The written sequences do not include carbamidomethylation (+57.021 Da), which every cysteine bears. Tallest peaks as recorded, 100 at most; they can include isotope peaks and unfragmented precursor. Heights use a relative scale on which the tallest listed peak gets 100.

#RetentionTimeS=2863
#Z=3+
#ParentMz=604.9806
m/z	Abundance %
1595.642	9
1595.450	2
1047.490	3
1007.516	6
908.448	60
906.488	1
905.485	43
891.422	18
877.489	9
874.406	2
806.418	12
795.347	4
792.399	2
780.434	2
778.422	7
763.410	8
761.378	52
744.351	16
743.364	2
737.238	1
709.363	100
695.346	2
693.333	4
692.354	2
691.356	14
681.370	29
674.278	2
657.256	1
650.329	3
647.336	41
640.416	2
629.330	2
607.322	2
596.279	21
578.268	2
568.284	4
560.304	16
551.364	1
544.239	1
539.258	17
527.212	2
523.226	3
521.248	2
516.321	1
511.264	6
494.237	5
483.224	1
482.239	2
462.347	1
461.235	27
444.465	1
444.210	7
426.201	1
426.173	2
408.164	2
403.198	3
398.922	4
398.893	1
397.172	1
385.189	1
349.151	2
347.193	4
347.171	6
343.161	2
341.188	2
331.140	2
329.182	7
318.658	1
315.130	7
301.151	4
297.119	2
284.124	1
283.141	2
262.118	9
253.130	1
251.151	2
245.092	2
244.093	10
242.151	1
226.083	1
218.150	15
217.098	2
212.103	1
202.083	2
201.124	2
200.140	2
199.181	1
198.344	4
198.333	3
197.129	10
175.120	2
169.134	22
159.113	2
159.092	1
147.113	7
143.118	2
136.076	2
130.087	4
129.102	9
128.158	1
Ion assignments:
147.113 → y1 +K
218.150 → y2 +A
347.193 → y3 +E
461.235 → y4 +N
560.304 → y5 +V
647.336 → y6 +S
761.378 → y7 +N
908.448 → y8 +F
1007.516 → y9 +V
202.083 → b3 +GGS
426.173 → b5 +SH
539.258 → b6 +L
596.279 → b7 +G
709.363 → b8 +L
806.418 → b9 +P
905.485 → b10 +V
129.102 → y1-H2O
130.087 → y1-NH3
200.140 → y2-H2O
201.124 → y2-NH3
329.182 → y3-H2O
444.210 → y4-NH3
629.330 → y6-H2O
743.364 → y7-H2O
744.351 → y7-NH3
891.422 → y8-NH3
408.164 → b5-H2O
521.248 → b6-H2O
578.268 → b7-H2O
691.356 → b8-H2O
511.264 → a6
568.284 → a7
681.370 → a8
778.422 → a9
877.489 → a10
169.134 → internal-PV-CO
197.129 → internal-PV
226.083 → internal-NE-H2O
244.093 → internal-NE
251.151 → internal-HL
262.118 → internal-FN
283.141 → internal-NSV-H2O
297.119 → internal-NEA-H2O
301.151 → internal-NSV
315.130 → internal-NEA
331.140 → internal-FNS-H2O
343.161 → internal-VNE
349.151 → internal-FNS
692.354 → b8-H2O isotope
906.488 → b10 isotope
First choice: GGSSHLGLPVFNSVNEAK
Assignment confidence: 99%
PTMs: none; Formula: C79H125N23O26; Monoisotopic mass: 1811.9166 Da; Explained intensity: 85%; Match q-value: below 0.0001; Source protein: Succinate--CoA ligase [ADP/GDP-forming] subunit alpha, mitochondrial (G4VI16); Position in protein: 92-109; Precursor neutral mass: 1811.920 Da; Stretches of unproven order: G1-S3, S4-H5

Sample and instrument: The biological source of the sample is Schistosoma mansoni. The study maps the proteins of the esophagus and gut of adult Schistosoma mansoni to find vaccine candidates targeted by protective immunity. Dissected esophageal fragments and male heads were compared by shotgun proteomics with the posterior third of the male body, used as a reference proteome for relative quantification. Sample details: material: esophageal fragment; time: adult, 45 days after mouse infection. Digestion: trypsin.